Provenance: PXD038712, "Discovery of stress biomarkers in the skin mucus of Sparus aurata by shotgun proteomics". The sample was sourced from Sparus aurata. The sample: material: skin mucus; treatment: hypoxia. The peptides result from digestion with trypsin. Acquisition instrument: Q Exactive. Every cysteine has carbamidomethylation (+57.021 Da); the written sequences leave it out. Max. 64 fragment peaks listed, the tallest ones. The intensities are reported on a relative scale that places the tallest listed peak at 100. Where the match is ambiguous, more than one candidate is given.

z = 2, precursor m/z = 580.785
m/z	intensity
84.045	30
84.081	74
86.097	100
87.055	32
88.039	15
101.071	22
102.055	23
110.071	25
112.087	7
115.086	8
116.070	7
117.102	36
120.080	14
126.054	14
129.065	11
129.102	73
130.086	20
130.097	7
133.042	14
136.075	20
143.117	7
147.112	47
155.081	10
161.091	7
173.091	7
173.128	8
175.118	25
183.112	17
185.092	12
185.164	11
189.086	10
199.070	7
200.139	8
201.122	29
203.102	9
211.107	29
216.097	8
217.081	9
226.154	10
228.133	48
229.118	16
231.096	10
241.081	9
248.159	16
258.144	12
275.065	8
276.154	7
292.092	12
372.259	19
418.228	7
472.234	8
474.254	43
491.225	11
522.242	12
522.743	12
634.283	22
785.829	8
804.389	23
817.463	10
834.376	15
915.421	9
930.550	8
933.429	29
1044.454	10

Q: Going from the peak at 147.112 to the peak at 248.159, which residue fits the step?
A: A difference of 101.047 is observed; it matches threonine (T), residue mass 101.048.

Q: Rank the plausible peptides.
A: VQEGLCPETK
Match probability: 99%
Lower-ranked matches: none in contention

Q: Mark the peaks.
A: 84.045 (imm E-H2O), 84.081 (imm K-NH3), 86.097 (imm L/I), 101.071 (imm Q), 102.055 (imm E), 129.102 (y1-H2O), 130.086 (y1-NH3), 133.042 (imm C(cam)), 147.112 (y1), 200.139 (a2), 211.107 (b2-NH3), 228.133 (b2), 248.159 (y2), 474.254 (y4), 522.242 (y9-H2O++), 522.743 (y9-H2O++ isotope), 634.283 (y5), 804.389 (y7), 915.421 (y8-H2O), 933.429 (y8), 1044.454 (y9-NH3)